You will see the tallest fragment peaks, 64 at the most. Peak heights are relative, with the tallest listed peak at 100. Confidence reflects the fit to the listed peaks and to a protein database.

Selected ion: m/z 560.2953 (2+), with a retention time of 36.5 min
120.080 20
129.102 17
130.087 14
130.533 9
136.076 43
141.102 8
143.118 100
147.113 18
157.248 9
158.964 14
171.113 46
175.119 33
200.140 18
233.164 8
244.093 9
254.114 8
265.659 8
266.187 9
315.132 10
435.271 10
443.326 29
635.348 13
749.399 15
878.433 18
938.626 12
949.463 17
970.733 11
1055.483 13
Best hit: AVAENAEFIR
How sure: 99%
Modifications: none
Chemical formula: C49H78N14O16
Bonds covered: 6 of 9
Neutral mass: 1118.576 Da
Fragment annotation: {"120.080": "immonium F", "143.118": "a2", "171.113": "b2", "175.119": "y1", "244.093": "EN internal", "315.132": "AEN internal", "435.271": "y3", "635.348": "y5", "749.399": "y6", "878.433": "y7", "949.463": "y8"}

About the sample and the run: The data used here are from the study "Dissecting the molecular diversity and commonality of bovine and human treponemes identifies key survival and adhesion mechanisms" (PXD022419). Sample conditions: material: cell pellet. The protease used was trypsin. Instrument for these spectra: Q Exactive.